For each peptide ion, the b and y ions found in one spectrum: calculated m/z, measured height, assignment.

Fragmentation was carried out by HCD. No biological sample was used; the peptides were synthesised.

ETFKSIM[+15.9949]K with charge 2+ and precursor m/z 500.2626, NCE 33
* 870.475=12 = y7
* 853.412=9 = b7
* 769.428=54 = y6
* 622.359=60 = y5
* 593.293=12 = b5
* 506.261=4 = b4
* 494.264=100 = y4
* 435.741=40 = y7²⁺
* 407.232=19 = y3
* 385.217=33 = y6²⁺
* 378.166=1 = b3
* 311.683=12 = y5²⁺
* 294.148=73 = y2
* 231.098=42 = b2
* 147.113=81 = y1

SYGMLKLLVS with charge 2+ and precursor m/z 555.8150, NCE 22
* 1005.580=32 = b9
* 906.512=96 = b8
* 860.527=100 = y8
* 803.506=9 = y7
* 793.428=15 = b7
* 680.344=2 = b6
* 672.465=37 = y6
* 559.381=16 = y5
* 552.249=15 = b5
* 512.299=5 = y9²⁺
* 503.294=39 = b9²⁺
* 453.760=19 = b8²⁺
* 439.165=14 = b4
* 397.217=3 = b7²⁺
* 318.202=2 = y3
* 308.124=23 = b3
* 251.103=58 = b2
* 205.118=49 = y2
* 106.050=24 = y1

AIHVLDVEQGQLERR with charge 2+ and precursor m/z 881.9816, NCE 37
* 1342.707=8 = y11
* 1229.623=7 = y10
* 1114.596=16 = y9
* 1015.528=2 = y8
* 886.485=9 = y7
* 877.478=2 = b8
* 789.921=24 = y13²⁺
* 758.427=2 = y6
* 748.435=5 = b7
* 721.392=7 = y12²⁺
* 671.857=4 = y11²⁺
* 649.367=20 = b6
* 615.315=2 = y10²⁺
* 557.802=24 = y9²⁺
* 534.340=6 = b5
* 443.746=2 = y7²⁺
* 421.256=37 = b4
* 331.220=14 = y2
* 322.187=100 = b3
* 175.119=29 = y1

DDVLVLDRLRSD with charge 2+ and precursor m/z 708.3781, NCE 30
* 650.865=70 = y11²⁺
* 646.363=20 = y5
* 641.859=10 = b11²⁺
* 598.343=10 = b10²⁺
* 593.351=100 = y10²⁺
* 443.214=20 = b4
* 330.130=20 = b3